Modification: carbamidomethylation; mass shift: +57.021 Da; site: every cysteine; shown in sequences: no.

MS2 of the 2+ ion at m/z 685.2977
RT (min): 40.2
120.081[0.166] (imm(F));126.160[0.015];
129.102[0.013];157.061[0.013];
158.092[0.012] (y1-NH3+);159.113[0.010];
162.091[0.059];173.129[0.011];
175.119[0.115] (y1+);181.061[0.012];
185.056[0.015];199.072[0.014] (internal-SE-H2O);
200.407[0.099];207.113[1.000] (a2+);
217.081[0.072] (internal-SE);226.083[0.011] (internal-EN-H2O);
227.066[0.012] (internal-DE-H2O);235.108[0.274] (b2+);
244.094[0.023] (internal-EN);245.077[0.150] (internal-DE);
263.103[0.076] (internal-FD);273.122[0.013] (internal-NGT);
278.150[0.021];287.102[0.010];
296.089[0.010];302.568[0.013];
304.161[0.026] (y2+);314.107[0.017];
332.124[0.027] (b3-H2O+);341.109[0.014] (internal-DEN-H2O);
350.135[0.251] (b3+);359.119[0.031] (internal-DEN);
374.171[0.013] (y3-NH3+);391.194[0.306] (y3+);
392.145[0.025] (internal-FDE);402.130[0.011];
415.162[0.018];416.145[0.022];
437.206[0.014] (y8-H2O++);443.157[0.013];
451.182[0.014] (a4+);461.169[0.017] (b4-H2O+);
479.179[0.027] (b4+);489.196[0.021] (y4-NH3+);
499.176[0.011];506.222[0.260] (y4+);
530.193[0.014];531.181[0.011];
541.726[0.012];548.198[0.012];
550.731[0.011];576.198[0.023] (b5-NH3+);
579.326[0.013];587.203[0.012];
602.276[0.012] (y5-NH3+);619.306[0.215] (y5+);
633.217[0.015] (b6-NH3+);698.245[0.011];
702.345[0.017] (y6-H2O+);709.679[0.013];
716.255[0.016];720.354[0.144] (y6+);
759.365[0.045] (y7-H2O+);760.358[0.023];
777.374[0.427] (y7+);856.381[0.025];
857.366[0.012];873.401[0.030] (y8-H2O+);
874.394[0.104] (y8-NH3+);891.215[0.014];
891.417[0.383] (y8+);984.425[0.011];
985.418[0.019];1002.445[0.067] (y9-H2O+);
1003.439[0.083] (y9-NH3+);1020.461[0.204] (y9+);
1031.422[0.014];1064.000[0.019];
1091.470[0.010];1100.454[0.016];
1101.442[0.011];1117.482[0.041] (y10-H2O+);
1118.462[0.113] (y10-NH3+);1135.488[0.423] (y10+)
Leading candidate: SFDENGTIDSER (confidence 0.99)
Chemical formula: C55H84N16O25 | Calculated mass: 1368.5794 Da | Mass error: +1.1 ppm | Explained intensity: 89% | From protein: EF-hand domain-containing protein (GEV33_003189, A0A8J6HQ82) | Residues: 258-269 | Observed mass: 1368.581 Da | Residues whose order the peaks leave open: S1-F2

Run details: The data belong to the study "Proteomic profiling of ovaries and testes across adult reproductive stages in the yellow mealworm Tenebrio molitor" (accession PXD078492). Material from Tenebrio molitor was analysed. Sample details: material: ovary; time: 1 days post-eclosion. Protease used: trypsin. Instrument: Q Exactive HF; fragmentation: HCD.